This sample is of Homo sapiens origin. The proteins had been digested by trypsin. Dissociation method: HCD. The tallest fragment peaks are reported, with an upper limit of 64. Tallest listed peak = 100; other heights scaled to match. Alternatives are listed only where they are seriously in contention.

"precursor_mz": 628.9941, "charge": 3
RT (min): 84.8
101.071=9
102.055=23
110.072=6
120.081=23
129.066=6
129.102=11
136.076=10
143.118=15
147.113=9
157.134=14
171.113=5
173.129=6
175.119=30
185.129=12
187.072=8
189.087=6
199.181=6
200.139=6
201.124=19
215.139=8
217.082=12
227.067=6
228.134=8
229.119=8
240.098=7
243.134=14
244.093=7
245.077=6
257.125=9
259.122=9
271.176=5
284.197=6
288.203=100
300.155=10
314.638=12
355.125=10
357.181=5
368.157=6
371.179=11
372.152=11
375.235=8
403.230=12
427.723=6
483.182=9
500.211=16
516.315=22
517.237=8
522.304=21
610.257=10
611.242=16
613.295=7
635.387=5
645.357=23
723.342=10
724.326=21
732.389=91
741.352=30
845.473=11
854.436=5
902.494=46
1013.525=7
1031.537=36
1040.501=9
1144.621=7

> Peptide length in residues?
Its length is 16 residues.

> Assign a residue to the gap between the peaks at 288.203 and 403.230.
Between the peaks lies a gap of 115.027, matching aspartate (D), for which the residue mass is 115.027.

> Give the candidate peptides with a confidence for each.
QDQQQLLEGISELDIR
Probability: 0.99

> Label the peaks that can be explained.
288.203 y2+, 732.389 y6+, 902.494 y8+, 1031.537 y9+, 175.119 y1+, 741.352 b6+, 645.357 y5+, 102.055 Imm-E, 516.315 y4+, 724.326 b6-NH3+, 201.124 internal-IS, 500.211 b4+, 611.242 b5-NH3+, 143.118 internal-GI-CO, 243.134 internal-LE, 403.230 y3+, 217.082 internal-SE, 372.152 b3+, 845.473 y7+, 610.257 b5-H2O+, 300.155 internal-LEG, 355.125 b3-NH3+, 723.342 b6-H2O+, 101.071 a1+, 483.182 b4-NH3+, 1040.501 b9+, 257.125 internal-QQ, 215.139 internal-LE-CO, 187.072 internal-EG, 229.119 internal-LD, 1013.525 y9-H2O+, 1144.621 y10+, 244.093 b2+, 189.087 internal-SE-CO, 173.129 internal-IS-CO, 227.067 b2-NH3+, 171.113 internal-GI, 271.176 y2-NH3+, 854.436 b7+

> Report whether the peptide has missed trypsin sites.
Zero missed sites.

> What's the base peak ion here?
The ion y2+ accounts for m/z 288.203: the last 2 residues (IR), charge 1+.

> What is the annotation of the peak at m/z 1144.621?
m/z 1144.621 = y10+; the last 10 residues (LEGISELDIR), charge 1+.

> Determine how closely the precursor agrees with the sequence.
Against the calculated m/z of 628.9936, the error is +0.8 ppm.